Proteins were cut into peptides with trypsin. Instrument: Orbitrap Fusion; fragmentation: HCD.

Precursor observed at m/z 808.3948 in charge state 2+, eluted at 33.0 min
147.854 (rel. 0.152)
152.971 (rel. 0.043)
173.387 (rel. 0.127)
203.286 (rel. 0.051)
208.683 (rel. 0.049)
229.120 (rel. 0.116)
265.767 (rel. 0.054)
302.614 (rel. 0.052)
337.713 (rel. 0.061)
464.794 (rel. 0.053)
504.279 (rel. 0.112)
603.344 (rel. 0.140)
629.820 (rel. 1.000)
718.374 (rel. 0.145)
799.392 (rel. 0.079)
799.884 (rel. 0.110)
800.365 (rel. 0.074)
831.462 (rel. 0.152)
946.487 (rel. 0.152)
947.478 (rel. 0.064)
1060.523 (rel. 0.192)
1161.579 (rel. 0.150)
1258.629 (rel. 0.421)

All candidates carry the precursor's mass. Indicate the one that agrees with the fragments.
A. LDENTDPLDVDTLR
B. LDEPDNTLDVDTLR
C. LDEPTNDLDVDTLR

C, sequence LDEPTNDLDVDTLR. The matched b and y ions number 7 for A, 8 for B and 10 for C.

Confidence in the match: 99%
Peak identities: 229.12: b2, 504.28: y4, 603.34: y5, 629.82: y11++, 718.37: y6, 799.39: prec-H2O++, 799.88: prec-NH3++, 831.46: y7, 946.49: y8, 1060.52: y9, 1161.58: y10, 1258.63: y11